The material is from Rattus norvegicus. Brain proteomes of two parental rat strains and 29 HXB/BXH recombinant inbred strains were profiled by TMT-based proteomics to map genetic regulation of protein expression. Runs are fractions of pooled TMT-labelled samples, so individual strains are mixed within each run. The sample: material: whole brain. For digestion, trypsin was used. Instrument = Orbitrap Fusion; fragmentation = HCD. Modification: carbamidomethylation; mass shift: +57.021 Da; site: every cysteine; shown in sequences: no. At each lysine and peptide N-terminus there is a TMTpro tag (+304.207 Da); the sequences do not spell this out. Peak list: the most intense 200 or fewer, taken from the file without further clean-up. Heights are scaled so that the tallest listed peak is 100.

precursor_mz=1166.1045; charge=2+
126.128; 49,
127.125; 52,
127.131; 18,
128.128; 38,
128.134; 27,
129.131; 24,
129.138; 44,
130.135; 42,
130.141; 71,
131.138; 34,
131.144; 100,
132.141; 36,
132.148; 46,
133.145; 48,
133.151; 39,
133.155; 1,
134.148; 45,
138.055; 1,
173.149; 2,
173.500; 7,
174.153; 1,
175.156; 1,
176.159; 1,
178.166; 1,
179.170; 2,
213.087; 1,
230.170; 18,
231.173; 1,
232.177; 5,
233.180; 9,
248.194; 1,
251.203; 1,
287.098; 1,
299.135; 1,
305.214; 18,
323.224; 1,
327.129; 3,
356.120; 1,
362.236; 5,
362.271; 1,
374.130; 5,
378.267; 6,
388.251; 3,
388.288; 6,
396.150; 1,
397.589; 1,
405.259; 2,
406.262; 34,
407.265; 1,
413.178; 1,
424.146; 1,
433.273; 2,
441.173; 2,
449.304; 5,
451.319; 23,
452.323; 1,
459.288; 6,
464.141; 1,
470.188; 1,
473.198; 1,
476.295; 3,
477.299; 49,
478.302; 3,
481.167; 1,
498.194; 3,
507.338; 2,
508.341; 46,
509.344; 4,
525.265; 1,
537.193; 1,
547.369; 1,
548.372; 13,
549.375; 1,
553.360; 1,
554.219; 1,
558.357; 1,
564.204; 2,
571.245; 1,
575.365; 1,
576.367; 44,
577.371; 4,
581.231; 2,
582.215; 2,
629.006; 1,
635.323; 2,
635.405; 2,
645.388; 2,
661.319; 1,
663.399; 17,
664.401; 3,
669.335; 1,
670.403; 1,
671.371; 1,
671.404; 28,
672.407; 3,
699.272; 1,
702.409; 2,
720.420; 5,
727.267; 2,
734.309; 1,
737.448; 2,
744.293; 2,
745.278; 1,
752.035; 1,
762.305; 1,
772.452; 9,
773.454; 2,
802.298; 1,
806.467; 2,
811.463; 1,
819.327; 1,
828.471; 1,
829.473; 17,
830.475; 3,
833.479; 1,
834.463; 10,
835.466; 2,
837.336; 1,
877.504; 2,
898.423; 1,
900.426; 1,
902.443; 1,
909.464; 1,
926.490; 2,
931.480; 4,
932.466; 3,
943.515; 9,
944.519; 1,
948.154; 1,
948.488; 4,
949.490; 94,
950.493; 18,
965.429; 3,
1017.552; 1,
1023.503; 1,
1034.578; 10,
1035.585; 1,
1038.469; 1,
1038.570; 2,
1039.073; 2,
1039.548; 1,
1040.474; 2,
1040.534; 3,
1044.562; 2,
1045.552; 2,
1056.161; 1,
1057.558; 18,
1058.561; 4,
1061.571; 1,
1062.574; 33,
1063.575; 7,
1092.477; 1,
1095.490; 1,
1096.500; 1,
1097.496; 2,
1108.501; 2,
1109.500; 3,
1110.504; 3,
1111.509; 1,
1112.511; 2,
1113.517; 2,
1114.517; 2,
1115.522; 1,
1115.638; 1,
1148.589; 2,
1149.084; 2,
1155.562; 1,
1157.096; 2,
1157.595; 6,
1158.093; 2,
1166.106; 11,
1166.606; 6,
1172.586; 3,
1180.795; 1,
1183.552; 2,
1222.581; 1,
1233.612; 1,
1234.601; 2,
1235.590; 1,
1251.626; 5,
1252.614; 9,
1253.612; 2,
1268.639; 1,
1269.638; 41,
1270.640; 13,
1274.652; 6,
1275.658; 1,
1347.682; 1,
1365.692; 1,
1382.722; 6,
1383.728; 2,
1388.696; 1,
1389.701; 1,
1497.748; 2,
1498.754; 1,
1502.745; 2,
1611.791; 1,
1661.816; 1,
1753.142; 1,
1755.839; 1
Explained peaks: 451.319 (y1 +K), 508.341 (y2 +G), 671.404 (y3 +Y), 772.452 (y4 +T), 829.473 (y5 +G), 943.515 (y6 +N), 1057.558 (y7 +N), 1172.586 (y8 +D), 1269.638 (y9 +P), 635.323 (y9++), 1382.722 (y10 +I), 1497.748 (y11 +D), 1611.791 (y12 +N), 1755.839 (y14 +SG), 406.262 (b1 +T), 477.299 (b2 +A), 576.367 (b3 +V), 663.399 (b4 +S), 720.420 (b5 +G), 834.463 (b6 +N), 949.490 (b7 +D), 1062.574 (b8 +I), 1274.652 (b10 +PD), 1388.696 (b11 +N), 1502.745 (b12 +N), 811.463 (y5-H2O), 926.490 (y6-NH3), 1039.548 (y7-H2O), 1040.534 (y7-NH3), 1155.562 (y8-NH3), 1251.626 (y9-H2O), 1252.614 (y9-NH3), 1365.692 (y10-NH3), 459.288 (b2-H2O), 558.357 (b3-H2O), 645.388 (b4-H2O), 702.409 (b5-H2O), 931.480 (b7-H2O), 932.466 (b7-NH3), 1044.562 (b8-H2O), 1045.552 (b8-NH3), 378.267 (a1), 449.304 (a2), 548.372 (a3), 635.405 (a4), 806.467 (a6), 1034.578 (a8), 1157.096 (precursor-H2O++), 1157.595 (precursor-NH3++), 1166.106 (precursor++), 213.087 (int(PD)), 287.098 (int(GND)), 327.129 (int(PDN)), 374.130 (int(SGND)), 441.173 (int(PDNN)), 498.194 (int(PDNNG)), 305.214 (tag ion), 126.128 (reporter), 127.125 (reporter), 127.131 (reporter), 128.128 (reporter), 128.134 (reporter), 129.131 (reporter), 129.138 (reporter), 130.135 (reporter), 130.141 (reporter), 131.138 (reporter), 131.144 (reporter), 132.141 (reporter), 132.148 (reporter), 133.145 (reporter), 133.151 (reporter), 133.155 (reporter), 134.148 (reporter), 407.265 (b1 isotope), 452.323 (y1 isotope), 478.302 (b2 isotope), 509.344 (y2 isotope), 549.375 (a3 isotope), 577.371 (b3 isotope), 664.401 (b4 isotope), 672.407 (y3 isotope), 773.454 (y4 isotope), 830.475 (y5 isotope), 835.466 (b6 isotope), 944.519 (y6 isotope), 950.493 (b7 isotope), 1035.585 (a8 isotope), 1058.561 (y7 isotope), 1063.575 (b8 isotope), 1158.093 (precursor-NH3++ isotope), 1166.606 (precursor++ isotope), 1253.612 (y9-NH3 isotope), 1270.640 (y9 isotope), 1275.658 (b10 isotope), 1383.728 (y10 isotope), 1389.701 (b11 isotope), 1498.754 (y11 isotope)
Peptide call: TAVSGNDIPDNNGTYGK
Probability correct: 99%
Calculated mass: 2330.1999 Da; Precursor mass error: -2.4 ppm; Matched intensity: 89%; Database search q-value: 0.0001; Species: Rattus norvegicus; Observed mass: 2330.194 Da